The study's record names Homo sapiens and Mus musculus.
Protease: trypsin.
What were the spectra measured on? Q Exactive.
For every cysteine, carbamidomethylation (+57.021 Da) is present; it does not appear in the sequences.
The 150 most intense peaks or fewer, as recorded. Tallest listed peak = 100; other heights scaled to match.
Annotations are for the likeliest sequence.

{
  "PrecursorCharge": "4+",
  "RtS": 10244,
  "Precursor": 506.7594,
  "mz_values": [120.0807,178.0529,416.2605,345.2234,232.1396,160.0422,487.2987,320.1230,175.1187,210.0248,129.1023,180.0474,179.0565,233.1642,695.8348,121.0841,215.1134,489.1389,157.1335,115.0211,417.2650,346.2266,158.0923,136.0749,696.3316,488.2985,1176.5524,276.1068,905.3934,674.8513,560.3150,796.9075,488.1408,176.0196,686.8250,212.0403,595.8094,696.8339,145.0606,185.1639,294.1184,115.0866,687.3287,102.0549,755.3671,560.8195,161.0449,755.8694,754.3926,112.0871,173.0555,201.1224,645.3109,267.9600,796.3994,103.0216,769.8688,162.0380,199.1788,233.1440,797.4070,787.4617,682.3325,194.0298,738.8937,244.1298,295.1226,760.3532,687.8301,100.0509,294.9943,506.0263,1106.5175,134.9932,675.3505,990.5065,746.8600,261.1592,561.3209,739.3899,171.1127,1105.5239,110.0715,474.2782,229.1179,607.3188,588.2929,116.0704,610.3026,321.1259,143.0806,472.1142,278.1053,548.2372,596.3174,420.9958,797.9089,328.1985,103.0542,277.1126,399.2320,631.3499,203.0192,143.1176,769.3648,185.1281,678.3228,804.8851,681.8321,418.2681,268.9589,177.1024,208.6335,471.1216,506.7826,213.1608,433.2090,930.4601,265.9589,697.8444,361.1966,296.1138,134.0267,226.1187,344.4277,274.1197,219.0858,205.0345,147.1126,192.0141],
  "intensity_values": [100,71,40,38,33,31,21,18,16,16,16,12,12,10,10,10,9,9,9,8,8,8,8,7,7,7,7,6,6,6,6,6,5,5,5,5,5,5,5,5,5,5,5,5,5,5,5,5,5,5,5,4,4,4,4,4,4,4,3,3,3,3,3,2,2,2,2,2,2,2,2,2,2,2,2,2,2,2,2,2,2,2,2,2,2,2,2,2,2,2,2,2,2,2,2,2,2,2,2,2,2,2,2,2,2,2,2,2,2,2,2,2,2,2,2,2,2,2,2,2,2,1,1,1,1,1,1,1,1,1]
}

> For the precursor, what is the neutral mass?
First m/z − 1.00728, then × 4: 2023.008 Da.

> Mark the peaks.
175.1187 y(1)+, 232.1396 y(2)+, 345.2234 y(3)+, 416.2605 y(4)+, 208.6335 y(4)++, 487.2987 y(5)+, 560.3150 y(10)++, 674.8513 y(12)++, 738.8937 y(13)++, 173.0555 b(2)+, 320.1230 b(3)+, 433.2090 b(4)+, 548.2372 b(5)+, 905.3934 b(8)+, 645.3109 b(11)++, 695.8348 b(12)++, 769.3648 b(13)++, 804.8851 b(14)++, 158.0923 y(1)-NH3+, 215.1134 y(2)-NH3+, 328.1985 y(3)-NH3+, 399.2320 y(4)-NH3+, 686.8250 b(12)-H2O++, 760.3532 b(13)-H2O++, 145.0606 a(2)+, 115.0866 internal AA-CO, 143.0806 internal AA, 143.1176 internal LG-CO, 157.1335 internal AL-CO, 171.1127 internal LG, 185.1281 internal AL, 201.1224 internal ID-CO, 229.1179 internal ID, 233.1642 internal FI-CO, 244.1298 internal DK, 261.1592 internal FI, 112.0871 imm R-NH3, 120.0807 imm F, 121.0841 imm F isotope, 233.1440 y(2)+ isotope, 321.1259 b(3)+ isotope, 346.2266 y(3)+ isotope, 417.2650 y(4)+ isotope, 418.2681 y(4)+ 2nd isotope, 488.2985 y(5)+ isotope, 560.8195 y(10)++ isotope, 561.3209 y(10)++ 2nd isotope, 675.3505 y(12)++ isotope, 687.3287 b(12)-H2O++ isotope, 687.8301 b(12)-H2O++ 2nd isotope, 696.3316 b(12)++ isotope, 696.8339 b(12)++ 2nd isotope, 739.3899 y(13)++ isotope

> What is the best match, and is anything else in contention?
DGFIDKNDLRDTFAALGR, 99%